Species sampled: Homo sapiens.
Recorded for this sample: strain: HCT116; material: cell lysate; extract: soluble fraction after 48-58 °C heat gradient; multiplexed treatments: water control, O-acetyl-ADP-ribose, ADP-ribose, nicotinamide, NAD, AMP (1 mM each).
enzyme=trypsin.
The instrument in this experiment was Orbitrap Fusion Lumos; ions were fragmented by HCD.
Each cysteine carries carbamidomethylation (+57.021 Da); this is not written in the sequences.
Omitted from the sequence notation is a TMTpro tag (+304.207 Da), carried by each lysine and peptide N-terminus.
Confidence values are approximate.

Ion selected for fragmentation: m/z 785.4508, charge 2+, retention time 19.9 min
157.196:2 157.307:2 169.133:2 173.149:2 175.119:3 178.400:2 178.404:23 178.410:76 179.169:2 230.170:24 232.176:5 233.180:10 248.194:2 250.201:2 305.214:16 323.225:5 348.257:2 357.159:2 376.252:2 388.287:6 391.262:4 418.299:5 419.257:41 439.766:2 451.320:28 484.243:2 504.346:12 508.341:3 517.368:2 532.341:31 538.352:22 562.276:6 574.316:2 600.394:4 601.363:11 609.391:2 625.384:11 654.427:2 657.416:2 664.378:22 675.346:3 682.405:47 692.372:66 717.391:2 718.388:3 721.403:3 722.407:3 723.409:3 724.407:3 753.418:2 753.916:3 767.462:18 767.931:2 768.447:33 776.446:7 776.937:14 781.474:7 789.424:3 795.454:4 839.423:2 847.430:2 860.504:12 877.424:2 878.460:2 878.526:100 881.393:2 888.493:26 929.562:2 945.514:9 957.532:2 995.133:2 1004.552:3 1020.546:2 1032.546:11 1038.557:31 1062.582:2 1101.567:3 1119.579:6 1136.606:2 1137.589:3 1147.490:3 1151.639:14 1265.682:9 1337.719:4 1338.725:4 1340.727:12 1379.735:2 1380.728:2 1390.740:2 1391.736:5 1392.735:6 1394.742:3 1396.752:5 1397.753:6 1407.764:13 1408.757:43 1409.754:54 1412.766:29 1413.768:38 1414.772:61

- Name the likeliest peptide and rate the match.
  NLCPVGSSK - 0.99

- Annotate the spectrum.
  451.320 = y(1) | 538.352 = y(2) | 625.384 = y(3) | 682.405 = y(4) | 781.474 = y(5) | 878.526 = y(6) | 439.766 = y(6)++ | 1038.557 = y(7) | 1151.639 = y(8) | 419.257 = b(1) | 532.341 = b(2) | 692.372 = b(3) | 789.424 = b(4) | 888.493 = b(5) | 945.514 = b(6) | 1032.546 = b(7) | 1119.579 = b(8) | 1020.546 = y(7)-H2O | 675.346 = b(3)-NH3 | 1101.567 = b(8)-H2O | 391.262 = a(1) | 504.346 = a(2) | 664.378 = a(3) | 860.504 = a(5) | 1004.552 = a(7) | 776.446 = parent-H2O++ | 776.937 = parent-NH3++ | 357.159 = int CPV | 305.214 = whole tag

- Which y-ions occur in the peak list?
  y1, y2, y3, y4, y5, y6, y7 and y8.

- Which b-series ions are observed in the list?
  b1, b2, b3, b4, b5, b6, b7 and b8.

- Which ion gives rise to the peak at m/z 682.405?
  The ion y(4) accounts for m/z 682.405: the last 4 residues (GSSK), charge 1+.